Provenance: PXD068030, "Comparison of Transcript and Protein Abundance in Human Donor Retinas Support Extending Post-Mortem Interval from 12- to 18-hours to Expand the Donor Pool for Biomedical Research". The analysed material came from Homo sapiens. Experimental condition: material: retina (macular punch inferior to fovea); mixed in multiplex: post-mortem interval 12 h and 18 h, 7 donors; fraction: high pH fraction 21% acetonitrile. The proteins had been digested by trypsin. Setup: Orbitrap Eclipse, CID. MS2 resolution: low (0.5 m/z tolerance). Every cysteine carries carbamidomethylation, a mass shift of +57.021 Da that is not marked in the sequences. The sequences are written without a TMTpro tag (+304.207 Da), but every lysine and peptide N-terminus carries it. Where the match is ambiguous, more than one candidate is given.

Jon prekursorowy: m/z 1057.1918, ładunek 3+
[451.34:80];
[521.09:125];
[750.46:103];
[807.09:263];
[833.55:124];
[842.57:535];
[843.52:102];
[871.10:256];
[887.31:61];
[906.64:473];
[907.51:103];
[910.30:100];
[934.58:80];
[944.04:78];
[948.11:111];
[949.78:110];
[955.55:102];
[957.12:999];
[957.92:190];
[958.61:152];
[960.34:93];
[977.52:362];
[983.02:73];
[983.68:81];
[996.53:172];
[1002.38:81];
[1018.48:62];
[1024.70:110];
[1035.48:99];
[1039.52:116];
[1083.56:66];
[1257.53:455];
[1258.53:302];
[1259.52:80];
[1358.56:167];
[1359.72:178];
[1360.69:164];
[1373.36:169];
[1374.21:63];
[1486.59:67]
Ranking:
- YNFLLQEDGDLAGATPEAPAAAATATTGE, probability 0.90
Matched intensity: 65% | From protein: Zinc finger CCCH domain-containing protein 7B (ZC3H7B, Q9UGR2) | Position in protein: 949-977 | Observed mass: 3168.554 Da | Order taken from the database: Y1-L4, E7-D10, P16-A18, P19-E29
Identified fragments: 750.46 b10^2 | 807.09 b11^2 | 842.57 b4 | 843.52 b4 isotope | 871.10 b13^2 | 906.64 b14^2 | 948.11 b15-H2O^2 | 955.55 b5 | 957.12 b15^2 | 960.34 y11 | 996.53 b16-H2O^2 | 1083.56 b6 | 1257.53 y14 | 1258.53 y14 isotope | 1358.56 y15 | 1359.72 y15 isotope | 1373.36 b25-H2O^2 | 1486.59 y17